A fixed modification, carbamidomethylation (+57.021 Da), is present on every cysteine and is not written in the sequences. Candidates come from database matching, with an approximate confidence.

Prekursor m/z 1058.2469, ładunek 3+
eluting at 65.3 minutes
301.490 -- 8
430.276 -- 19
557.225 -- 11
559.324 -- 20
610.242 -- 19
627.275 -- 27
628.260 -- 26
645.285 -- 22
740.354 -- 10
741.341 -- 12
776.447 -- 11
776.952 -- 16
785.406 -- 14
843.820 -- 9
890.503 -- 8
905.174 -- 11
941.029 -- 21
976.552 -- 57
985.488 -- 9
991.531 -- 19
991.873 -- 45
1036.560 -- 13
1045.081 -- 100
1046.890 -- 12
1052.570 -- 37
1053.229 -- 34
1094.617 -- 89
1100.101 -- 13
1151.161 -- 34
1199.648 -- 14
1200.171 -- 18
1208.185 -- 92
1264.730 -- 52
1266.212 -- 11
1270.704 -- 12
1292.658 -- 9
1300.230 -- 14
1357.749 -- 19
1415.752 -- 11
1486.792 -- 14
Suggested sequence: SLGSDNAINIVHATVEALKGLQRPEEIAAR (prob. 99%)
Modifications: none | Formula: C136H230N42O45 | Explained intensity: 82% | Bond coverage: 15 of 29 | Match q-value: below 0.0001
Peak assignments:
301.490 -- 8 [?]
430.276 -- 19 [y(4)]
557.225 -- 11 [b(6)-NH3]
559.324 -- 20 [y(5)]
610.242 -- 19 [?]
627.275 -- 27 [b(7)-H2O]
628.260 -- 26 [b(7)-NH3]
645.285 -- 22 [b(7)]
740.354 -- 10 [b(8)-H2O]
741.341 -- 12 [b(8)-NH3]
776.447 -- 11 [y(14)²⁺]
776.952 -- 16 [y(14)²⁺ M+1]
785.406 -- 14 [y(7)]
843.820 -- 9 [?]
890.503 -- 8 [y(16)²⁺]
905.174 -- 11 [?]
941.029 -- 21 [y(17)²⁺]
976.552 -- 57 [y(18)²⁺]
985.488 -- 9 [b(10)]
991.531 -- 19 [y(28)³⁺]
991.873 -- 45 [y(28)³⁺ M+1]
1036.560 -- 13 [y(19)-NH3²⁺]
1045.081 -- 100 [y(19)²⁺]
1046.890 -- 12 [?]
1052.570 -- 37 [b(21)²⁺]
1053.229 -- 34 [?]
1094.617 -- 89 [y(20)²⁺]
1100.101 -- 13 [?]
1151.161 -- 34 [y(21)²⁺]
1199.648 -- 14 [y(22)-NH3²⁺]
1200.171 -- 18 [?]
1208.185 -- 92 [y(22)²⁺]
1264.730 -- 52 [y(23)²⁺]
1266.212 -- 11 [?]
1270.704 -- 12 [?]
1292.658 -- 9 [b(13)]
1300.230 -- 14 [y(24)²⁺]
1357.749 -- 19 [?]
1415.752 -- 11 [?]
1486.792 -- 14 [y(28)²⁺]

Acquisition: The sample analysed here came from Streptomyces peucetius subsp. caesius. Proteins were proteolysed with trypsin. Fragmentation by HCD; spectra measured on Q Exactive HF.